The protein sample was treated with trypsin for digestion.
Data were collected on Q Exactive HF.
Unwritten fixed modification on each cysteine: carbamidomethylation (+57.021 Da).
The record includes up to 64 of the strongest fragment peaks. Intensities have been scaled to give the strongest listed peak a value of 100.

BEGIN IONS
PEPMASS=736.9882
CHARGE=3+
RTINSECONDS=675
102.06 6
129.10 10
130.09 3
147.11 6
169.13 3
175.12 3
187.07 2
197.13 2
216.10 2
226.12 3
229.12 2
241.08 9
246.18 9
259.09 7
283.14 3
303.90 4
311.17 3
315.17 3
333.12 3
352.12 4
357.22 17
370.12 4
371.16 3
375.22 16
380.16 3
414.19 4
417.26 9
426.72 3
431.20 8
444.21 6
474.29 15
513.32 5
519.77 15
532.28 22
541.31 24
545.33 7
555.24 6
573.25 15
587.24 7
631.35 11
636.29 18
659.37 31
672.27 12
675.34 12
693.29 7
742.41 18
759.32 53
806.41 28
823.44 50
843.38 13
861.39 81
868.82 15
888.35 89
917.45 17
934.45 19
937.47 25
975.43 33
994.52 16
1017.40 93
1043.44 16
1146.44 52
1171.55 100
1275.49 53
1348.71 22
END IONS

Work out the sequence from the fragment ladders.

The precursor has m/z 736.9882 and charge 3+, which gives a neutral mass of 2207.943 Da.

y series read C-terminus first; origin at water plus a proton (19.018):
y1 147.11: +128.09 = K
y2 246.18: +99.07 = V
y3 375.22: +129.04 = E
y4 474.29: +99.07 = V
y5 545.33: +71.04 = A
y6 659.37: +114.04 = N
y7 806.41: +147.04 = M(+15.99)
Whole peptide (MH+) minus the last y ion: 1402.54 = an open gap

Take a proton (1.007) as the start and read the b series from the N-terminus:
b 315.17: +314.16 = a gap that may be K + W (this step gives no order)
b 444.21: +129.04 = E
b 573.25: +129.04 = E
b 759.32: +186.07 = a gap that may be W, or A + D, or E + G (this step gives no order)
b 888.35: +129.03 = E
b 1017.40: +129.05 = E
b 1146.44: +129.04 = E
b 1275.49: +129.05 = E

Between the cleavages of b 1275.49 and y 806.41, by the precursor mass: 128.06 = Q

From these steps alone: [314.16 Da]EE[186.07 Da]EEEEQM(ox)NAVEVK.

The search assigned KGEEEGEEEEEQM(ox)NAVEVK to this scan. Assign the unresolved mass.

- KGE: calculated 314.159, observed 314.16
- GE: calculated 186.064, observed 186.07
Calculated mass 2207.938 Da; observed 2207.943 Da.

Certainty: secure
Fragment ions:
y1: 147.11
y2: 246.18
y3: 375.22
y4: 474.29
y5: 545.33
y6: 659.37
y7: 806.41
b3: 315.17
b4: 444.21
b5: 573.25
b7: 759.32
b7²⁺: 380.16
b8: 888.35
b9: 1017.40
b10: 1146.44
b11: 1275.49
y1-H2O: 129.10
y1-NH3: 130.09
y3-H2O: 357.22
y7-CH4SO: 742.41
b5-H2O: 555.24
b7-H2O²⁺: 371.16
internal GE: 187.07
internal VE: 229.12
internal EE-H2O: 241.08
internal EE: 259.09
internal M(ox)NA: 333.12
immonium E: 102.06